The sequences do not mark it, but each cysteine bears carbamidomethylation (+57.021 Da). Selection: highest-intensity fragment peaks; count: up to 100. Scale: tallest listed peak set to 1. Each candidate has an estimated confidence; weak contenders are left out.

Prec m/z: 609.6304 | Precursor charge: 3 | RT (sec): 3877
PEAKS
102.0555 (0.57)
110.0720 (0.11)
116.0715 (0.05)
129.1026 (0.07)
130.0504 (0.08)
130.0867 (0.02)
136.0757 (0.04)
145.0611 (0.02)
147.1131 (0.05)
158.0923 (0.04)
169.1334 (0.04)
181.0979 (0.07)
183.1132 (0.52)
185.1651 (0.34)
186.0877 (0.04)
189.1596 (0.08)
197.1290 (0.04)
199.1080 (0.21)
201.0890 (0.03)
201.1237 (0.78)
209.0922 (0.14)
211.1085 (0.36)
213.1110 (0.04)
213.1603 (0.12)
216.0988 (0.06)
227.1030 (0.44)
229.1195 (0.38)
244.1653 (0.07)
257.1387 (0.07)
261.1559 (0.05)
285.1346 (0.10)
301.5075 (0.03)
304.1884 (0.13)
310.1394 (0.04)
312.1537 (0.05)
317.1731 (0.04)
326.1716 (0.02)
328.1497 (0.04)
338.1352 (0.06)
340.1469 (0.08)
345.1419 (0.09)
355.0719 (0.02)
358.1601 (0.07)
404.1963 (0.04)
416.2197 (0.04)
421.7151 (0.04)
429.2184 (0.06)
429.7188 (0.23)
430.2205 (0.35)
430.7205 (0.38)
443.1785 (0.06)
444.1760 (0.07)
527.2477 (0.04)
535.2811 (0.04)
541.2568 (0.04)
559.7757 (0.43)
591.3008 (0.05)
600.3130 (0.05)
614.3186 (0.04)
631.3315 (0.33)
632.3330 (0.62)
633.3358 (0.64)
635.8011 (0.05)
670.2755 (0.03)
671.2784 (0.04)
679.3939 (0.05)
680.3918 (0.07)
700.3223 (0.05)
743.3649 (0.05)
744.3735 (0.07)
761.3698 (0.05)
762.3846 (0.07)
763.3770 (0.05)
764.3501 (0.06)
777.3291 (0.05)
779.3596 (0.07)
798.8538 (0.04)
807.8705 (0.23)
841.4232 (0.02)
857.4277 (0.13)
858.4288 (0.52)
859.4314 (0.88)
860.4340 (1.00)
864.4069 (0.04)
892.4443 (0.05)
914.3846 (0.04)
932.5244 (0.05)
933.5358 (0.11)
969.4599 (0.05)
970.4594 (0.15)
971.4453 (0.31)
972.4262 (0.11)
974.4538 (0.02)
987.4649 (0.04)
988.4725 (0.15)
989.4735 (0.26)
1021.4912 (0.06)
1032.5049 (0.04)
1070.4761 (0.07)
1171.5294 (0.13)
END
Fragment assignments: 147.1131 is y1 +K; 261.1559 is y3 +GG; 777.3291 is y7; 914.3846 is y8 +H; 1070.4761 is y10 +VG; 1171.5294 is y11 +T; 635.8011 is y12(2+) +V; 700.3223 is y13(2+) +E; 764.3501 is y15(2+) +GA; 807.8705 is y16(2+) +S; 864.4069 is y17(2+) +L; 213.1603 is b2 +VL; 129.1026 is y1-H2O; 130.0867 is y1-NH3; 798.8538 is y16-H2O(2+); 185.1651 is a2; 102.0555 is Imm-E; 110.0720 is Imm-H
Rank 1: VLSGAEVTVGHEEEEGGK
Confidence: fairly confident, 90%
Mods: none
Chemical formula: C76H123N21O31
Theoretical neutral mass: 1825.8694 Da
Precursor mass error: -0.0 ppm
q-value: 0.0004
Precursor neutral mass: 1825.869 Da
Order not fixed by the main ion series: G4-A5, V9-G10

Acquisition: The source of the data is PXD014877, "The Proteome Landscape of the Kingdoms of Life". Conditions of this sample: organism: Gallus gallus; fraction: high-pH fraction 7. Protease used: trypsin. Which instrument and fragmentation? Q Exactive and HCD.